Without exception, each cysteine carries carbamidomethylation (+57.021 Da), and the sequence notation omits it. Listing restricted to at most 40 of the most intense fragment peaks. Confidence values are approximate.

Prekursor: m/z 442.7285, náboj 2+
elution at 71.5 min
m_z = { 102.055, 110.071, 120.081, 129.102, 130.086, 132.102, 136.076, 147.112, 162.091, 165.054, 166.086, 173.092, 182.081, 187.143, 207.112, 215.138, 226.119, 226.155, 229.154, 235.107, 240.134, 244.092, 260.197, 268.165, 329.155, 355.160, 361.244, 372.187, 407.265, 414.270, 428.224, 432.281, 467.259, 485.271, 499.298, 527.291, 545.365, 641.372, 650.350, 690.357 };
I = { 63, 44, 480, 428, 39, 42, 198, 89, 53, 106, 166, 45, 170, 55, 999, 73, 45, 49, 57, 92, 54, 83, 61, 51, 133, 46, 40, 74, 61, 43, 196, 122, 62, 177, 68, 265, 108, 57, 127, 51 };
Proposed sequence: SFNEKLF
Confidence in the match: likely
Competing matches: nothing close
Measured neutral mass: 883.442 Da
Matched peaks:
* 166.086 = y1
* 407.265 = y3
* 650.350 = y5
* 235.107 = b2
* 207.112 = a2
* 372.187 = NEK internal
* 485.271 = NEKL internal
* 102.055 = immonium E
* 120.081 = immonium F

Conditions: Organism: Homo sapiens. Experimental condition: material: prefrontal cortex, sarkosyl-insoluble filament extract; clinical group: FTLD-TDP type C; extract: sarkosyl-insoluble, chymotrypsin digest; fraction: 1. Proteolytic enzyme: chymotrypsin. Instrument = Q Exactive Plus; fragmentation = HCD.